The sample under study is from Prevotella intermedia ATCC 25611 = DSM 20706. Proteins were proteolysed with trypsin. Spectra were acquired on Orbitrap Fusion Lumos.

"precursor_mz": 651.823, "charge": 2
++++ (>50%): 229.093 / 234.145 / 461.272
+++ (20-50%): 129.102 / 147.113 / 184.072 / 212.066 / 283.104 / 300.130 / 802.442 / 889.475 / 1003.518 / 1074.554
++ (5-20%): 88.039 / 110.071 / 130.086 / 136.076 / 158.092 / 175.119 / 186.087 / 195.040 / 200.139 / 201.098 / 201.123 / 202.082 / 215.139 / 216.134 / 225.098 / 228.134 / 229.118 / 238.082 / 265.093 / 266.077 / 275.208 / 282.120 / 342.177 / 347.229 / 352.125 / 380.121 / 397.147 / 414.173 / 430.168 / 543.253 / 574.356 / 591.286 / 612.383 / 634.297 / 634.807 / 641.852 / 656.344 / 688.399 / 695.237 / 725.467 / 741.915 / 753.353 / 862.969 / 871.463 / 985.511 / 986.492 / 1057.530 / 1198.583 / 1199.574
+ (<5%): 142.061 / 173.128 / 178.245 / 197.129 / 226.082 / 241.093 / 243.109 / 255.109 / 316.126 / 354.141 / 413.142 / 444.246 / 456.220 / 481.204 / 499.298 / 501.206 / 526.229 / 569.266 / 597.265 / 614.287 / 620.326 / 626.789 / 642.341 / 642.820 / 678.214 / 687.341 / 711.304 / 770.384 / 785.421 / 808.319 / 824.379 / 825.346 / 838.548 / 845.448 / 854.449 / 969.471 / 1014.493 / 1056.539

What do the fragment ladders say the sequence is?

For the precursor at m/z 651.823 in charge state 2+, the neutral mass is 1301.631 Da.

Beginning at water plus a proton (19.018), read the y ions from the C-terminus:
y1 147.113: +128.095 = K
y2 234.145: +87.032 = S
y3 347.229: +113.084 = L/I
y4 461.272: +114.043 = N
y5 574.356: +113.084 = L/I
y6 688.399: +114.043 = N
y7 802.442: +114.043 = N
y8 889.475: +87.033 = S
y9 1003.518: +114.043 = N
y10 1074.554: +71.036 = A
Spacing between the final y ion and MH+: 228.08 = perhaps M + P, or N + N (order unknown)

We read the b series from the N-terminus, starting from a proton (1.007):
b2 229.093: +228.086 = perhaps M + P, or N + N (order unknown)
b3 300.130: +71.037 = A
b4 414.173: +114.043 = N
b5 501.206: +87.033 = S

Putting the steps together: <228.086>ANSNNLNLSK. This is not a full sequence. Read L as L or I.

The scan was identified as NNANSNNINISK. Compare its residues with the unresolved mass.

228.086 = NN (calculated 228.086)
The whole peptide comes to 1301.632 Da, against 1301.631 measured.

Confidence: 0.99
Assigned peaks: 147.113 (y1), 234.145 (y2), 347.229 (y3), 461.272 (y4), 574.356 (y5), 688.399 (y6), 802.442 (y7), 889.475 (y8), 1003.518 (y9), 1074.554 (y10), 229.093 (b2), 300.130 (b3), 414.173 (b4), 501.206 (b5), 129.102 (y1-H2O), 130.086 (y1-NH3), 216.134 (y2-H2O), 444.246 (y4-NH3), 785.421 (y7-NH3), 871.463 (y8-H2O), 985.511 (y9-H2O), 986.492 (y9-NH3), 1056.539 (y10-H2O), 1057.530 (y10-NH3), 212.066 (b2-NH3), 282.120 (b3-H2O), 283.104 (b3-NH3), 397.147 (b4-NH3), 825.346 (b8-NH3), 201.098 (a2), 642.820 (precursor-H2O++), 158.092 (int NA-CO), 173.128 (int IS-CO), 184.072 (int NS-H2O), 186.087 (int NA), 200.139 (int NI-CO), 201.123 (int IS), 202.082 (int NS), 228.134 (int NI), 316.126 (int NSN), 342.177 (int NNI), 430.168 (int NSNN), 456.220 (int NNIN)